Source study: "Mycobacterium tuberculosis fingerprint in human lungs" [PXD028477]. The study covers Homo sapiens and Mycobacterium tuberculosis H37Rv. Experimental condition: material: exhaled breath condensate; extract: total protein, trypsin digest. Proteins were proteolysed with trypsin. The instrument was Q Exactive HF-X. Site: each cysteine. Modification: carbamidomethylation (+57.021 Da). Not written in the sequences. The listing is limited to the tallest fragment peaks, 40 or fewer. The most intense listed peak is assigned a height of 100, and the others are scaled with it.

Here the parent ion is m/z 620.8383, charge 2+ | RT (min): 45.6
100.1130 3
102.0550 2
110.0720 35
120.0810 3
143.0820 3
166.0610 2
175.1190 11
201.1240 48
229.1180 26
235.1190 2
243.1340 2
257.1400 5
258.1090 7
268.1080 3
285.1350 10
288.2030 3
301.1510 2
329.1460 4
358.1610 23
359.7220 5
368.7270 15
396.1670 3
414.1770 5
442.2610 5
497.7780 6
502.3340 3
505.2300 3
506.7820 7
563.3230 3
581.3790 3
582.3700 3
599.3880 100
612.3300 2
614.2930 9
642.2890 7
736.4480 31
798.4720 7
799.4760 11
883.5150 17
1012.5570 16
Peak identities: 175.1190 (y_1 +R) | 288.2030 (y_2 +L) | 502.3340 (y_4 +TI) | 599.3880 (y_5 +P) | 736.4480 (y_6 +H) | 368.7270 (y_6^2) | 883.5150 (y_7 +F) | 442.2610 (y_7^2) | 1012.5570 (y_8 +E) | 506.7820 (y_8^2) | 563.3230 (y_9^2 +I) | 229.1180 (b_2 +DI) | 358.1610 (b_3 +E) | 505.2300 (b_4 +F) | 642.2890 (b_5 +H) | 581.3790 (y_5-H2O) | 359.7220 (y_6-H2O^2) | 497.7780 (y_8-H2O^2) | 201.1240 (a_2) | 614.2930 (a_5) | 612.3300 (precursor-NH3^2) | 235.1190 (int HP) | 243.1340 (int IE) | 257.1400 (int FH-CO) | 285.1350 (int FH) | 396.1670 (int EFH-H2O) | 414.1770 (int EFH) | 102.0550 (immonium E) | 110.0720 (immonium H) | 120.0810 (immonium F)
First choice: DIEFHPTILR (confidence 99%)
Modified residues: none; Chemical formula: C57H89N15O16; Mass error: +0.7 ppm; Protein: Putative L-lactate dehydrogenase (lldD, P9WND5); Protein positions: 75-84; Taxon: Mycobacterium tuberculosis; Neutral mass: 1239.662 Da